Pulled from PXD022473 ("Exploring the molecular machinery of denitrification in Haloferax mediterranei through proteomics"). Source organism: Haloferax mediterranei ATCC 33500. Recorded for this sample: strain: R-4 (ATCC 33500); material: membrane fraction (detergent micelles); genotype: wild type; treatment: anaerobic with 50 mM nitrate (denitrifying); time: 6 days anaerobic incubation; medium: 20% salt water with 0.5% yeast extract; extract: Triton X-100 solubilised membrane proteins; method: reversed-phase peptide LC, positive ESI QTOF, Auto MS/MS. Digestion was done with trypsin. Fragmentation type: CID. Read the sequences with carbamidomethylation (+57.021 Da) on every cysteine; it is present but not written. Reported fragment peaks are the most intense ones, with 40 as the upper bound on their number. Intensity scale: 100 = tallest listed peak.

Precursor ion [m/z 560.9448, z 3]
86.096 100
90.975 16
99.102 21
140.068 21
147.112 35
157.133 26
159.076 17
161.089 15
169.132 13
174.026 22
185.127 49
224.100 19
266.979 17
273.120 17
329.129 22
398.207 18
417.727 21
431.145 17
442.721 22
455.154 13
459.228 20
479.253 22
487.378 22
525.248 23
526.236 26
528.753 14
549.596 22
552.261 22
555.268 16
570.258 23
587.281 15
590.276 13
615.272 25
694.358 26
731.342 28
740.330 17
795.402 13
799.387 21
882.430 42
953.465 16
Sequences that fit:
  IAGGSGDGIASTSQNFAK: highly likely, 90%
PTMs: none | Molecular formula: C70H113N21O27 | Explained intensity: 51% | From protein: 2-oxoglutarate synthase subunit KorA (porA, I3R4C1) | Measured neutral mass: 1679.813 Da
Fragment assignments: [(86.096, "imm. L/I"), (147.112, "y1"), (157.133, "a2"), (159.076, "internal AS"), (185.127, "b2"), (273.120, "internal AGGS"), (398.207, "y7(2+)"), (479.253, "y4"), (555.268, "precursor-17(3+)"), (587.281, "a8"), (615.272, "b8"), (694.358, "y6"), (740.330, "y16-17(2+)"), (795.402, "y7"), (799.387, "b10"), (882.430, "y8"), (953.465, "y9")]